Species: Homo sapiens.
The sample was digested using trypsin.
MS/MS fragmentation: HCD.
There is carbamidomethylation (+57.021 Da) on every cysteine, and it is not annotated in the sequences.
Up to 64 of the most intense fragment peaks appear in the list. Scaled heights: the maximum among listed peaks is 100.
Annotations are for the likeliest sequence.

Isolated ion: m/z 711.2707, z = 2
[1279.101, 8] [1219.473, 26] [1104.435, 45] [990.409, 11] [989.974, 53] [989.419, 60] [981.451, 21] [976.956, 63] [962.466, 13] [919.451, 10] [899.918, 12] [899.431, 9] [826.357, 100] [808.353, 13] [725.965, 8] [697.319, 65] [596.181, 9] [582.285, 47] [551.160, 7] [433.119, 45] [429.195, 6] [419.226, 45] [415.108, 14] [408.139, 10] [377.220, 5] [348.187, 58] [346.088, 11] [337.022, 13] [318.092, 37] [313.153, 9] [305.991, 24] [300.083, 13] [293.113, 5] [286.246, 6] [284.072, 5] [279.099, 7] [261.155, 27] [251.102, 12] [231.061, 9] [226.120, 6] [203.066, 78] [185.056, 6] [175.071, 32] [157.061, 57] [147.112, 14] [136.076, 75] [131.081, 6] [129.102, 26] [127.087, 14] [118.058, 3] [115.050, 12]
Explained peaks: y1 147.112; y2 261.155; y3 348.187; y4 419.226; y5 582.285; y6 697.319; y7 826.357; y8 989.419; y9 1104.435; y10 1219.473; b2 203.066; b3 318.092; b4 433.119; b5 596.181; y1-H2O 129.102; y7-H2O 808.353; b2-H2O 185.056; b3-H2O 300.083; b4-H2O 415.108; a2 175.071; internal DD 231.061; internal DY-CO 251.102; internal DY 279.099; internal YE 293.113; internal DDD 346.088; internal DYE 408.139; Y immonium 136.076
Interpretation: SDDDYEDYASNK
ID confidence: very strong
Competing matches: none
Mods: none
Molecular formula: C58H80N14O28
Monoisotopic mass: 1420.5266 Da
Precursor error: +0.1 ppm
Cleavages seen: 10 of 11
Protein match: Gamma-aminobutyric acid receptor subunit gamma-2 (GABRG2, P18507)